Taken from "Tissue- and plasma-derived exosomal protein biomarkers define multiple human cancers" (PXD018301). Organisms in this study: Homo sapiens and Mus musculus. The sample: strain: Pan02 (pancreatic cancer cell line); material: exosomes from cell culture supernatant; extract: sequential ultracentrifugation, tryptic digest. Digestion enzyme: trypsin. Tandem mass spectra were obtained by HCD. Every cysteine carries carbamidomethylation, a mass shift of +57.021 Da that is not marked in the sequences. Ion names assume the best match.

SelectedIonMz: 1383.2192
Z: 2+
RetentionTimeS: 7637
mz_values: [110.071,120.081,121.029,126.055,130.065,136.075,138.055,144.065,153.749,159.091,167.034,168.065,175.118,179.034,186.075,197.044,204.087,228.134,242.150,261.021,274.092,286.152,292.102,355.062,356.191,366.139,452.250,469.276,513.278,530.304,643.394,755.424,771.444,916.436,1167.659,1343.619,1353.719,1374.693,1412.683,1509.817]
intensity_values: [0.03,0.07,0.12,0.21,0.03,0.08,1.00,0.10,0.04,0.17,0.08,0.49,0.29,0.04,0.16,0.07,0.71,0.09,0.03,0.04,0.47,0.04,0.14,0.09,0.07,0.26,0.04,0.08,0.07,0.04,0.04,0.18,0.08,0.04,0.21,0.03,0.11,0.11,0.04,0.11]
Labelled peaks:
| m/z | ion |
|---|---|
| 175.118 | y1 +R |
| 530.304 | y4 +NLQ |
| 771.444 | y6 +QI |
| 1167.659 | y9 +PWI |
| 755.424 | y11^2 +RW |
| 469.276 | b5 |
| 1412.683 | b13 |
| 286.152 | y2-NH3 |
| 513.278 | y4-NH3 |
| 452.250 | b5-NH3 |
| 1374.693 | precursor-NH3^2 |
| 356.191 | int QIN |
| 159.091 | immonium W |
Match: GLINAWTAAENDRWPWIQINLQR
Est. probability: 90%
Formula: C126H189N37O34
Explained intensity: 23%
Cleavages seen: 7 of 22
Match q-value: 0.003
Precursor neutral mass: 2764.424 Da
Stretches of unproven order: G1-A5, W6-D12, P15-I17, Q18-I19, N20-Q22